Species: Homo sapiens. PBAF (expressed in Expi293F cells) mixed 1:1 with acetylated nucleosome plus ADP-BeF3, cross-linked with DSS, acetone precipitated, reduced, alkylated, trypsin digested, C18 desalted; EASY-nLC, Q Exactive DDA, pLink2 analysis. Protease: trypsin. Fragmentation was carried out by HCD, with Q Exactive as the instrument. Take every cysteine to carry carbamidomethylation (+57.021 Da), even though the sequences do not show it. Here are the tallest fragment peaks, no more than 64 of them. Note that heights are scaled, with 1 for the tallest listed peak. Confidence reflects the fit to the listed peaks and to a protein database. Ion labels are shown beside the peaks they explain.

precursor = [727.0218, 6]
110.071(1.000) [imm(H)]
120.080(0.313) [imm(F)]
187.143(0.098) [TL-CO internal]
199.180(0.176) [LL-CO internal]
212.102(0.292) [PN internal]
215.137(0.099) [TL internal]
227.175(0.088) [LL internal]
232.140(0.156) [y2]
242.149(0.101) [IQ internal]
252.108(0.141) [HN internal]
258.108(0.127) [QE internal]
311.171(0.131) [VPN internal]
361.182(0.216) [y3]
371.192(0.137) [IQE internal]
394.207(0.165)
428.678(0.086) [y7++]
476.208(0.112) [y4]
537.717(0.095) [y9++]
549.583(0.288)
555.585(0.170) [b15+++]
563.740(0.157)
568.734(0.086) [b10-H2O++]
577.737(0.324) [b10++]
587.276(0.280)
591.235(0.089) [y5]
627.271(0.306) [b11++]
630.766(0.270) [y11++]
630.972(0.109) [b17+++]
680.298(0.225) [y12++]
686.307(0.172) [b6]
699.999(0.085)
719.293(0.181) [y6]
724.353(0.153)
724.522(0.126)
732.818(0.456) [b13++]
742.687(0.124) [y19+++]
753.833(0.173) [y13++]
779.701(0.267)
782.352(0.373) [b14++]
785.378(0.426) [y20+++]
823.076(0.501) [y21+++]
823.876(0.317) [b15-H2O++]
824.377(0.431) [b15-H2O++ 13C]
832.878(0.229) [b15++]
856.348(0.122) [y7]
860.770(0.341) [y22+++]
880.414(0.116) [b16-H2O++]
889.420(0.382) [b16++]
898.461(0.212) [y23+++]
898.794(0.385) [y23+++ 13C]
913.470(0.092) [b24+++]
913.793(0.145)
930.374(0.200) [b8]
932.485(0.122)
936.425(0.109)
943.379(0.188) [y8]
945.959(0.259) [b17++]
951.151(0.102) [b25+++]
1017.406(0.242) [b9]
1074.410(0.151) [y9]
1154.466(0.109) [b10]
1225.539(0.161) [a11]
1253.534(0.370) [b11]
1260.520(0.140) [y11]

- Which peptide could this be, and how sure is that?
  RDLEGDEDSHVPNVTLLIQELIHNLFVSVMSHQDDEGR
P(correct): 99%
Alternatives: n/a